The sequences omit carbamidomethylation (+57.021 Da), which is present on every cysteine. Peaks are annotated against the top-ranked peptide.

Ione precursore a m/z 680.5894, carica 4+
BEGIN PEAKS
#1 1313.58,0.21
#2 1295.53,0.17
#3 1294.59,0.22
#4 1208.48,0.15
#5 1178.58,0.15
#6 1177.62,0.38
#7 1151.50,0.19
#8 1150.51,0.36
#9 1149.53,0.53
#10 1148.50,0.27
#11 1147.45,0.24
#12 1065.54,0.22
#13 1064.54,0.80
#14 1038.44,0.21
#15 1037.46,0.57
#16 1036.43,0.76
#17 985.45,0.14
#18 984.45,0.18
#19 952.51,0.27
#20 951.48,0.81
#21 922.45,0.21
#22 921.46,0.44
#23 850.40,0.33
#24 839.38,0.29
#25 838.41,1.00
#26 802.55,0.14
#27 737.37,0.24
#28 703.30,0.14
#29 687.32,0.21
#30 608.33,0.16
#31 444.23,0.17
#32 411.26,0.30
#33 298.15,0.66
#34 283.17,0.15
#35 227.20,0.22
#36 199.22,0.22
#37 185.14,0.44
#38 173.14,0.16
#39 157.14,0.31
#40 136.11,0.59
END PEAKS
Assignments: 444.23: y4; 687.32: y6; 850.40: y7; 921.46: y8; 1036.43: y9; 1149.53: y10; 298.15: b3-H2O; 173.14: a2; 1294.59: y22-H2O²⁺ or y11-H2O; 136.11: immonium Y; 922.45: y8 iso1; 1037.46: y9 iso1; 1150.51: y10 iso1
Interpretation: ISDETNRPIAYFYLDAYSRPAEK (confidence 0.90)
Modifications: none
Mass error: -0.2 ppm
Matched intensity: 39%
Protein match: oligopeptidase A (Tery_4649, Q10VV5)
Residues: 407-429
Residues whose order the peaks leave open: I1-Y13, S18-R19, P20-K23

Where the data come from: Sample origin: Trichodesmium erythraeum IMS101. Sample conditions: strain: IMS101. Digested with trypsin. Spectrometer: Orbitrap Fusion. Fragments were measured at unit resolution, so match them within 0.5 m/z.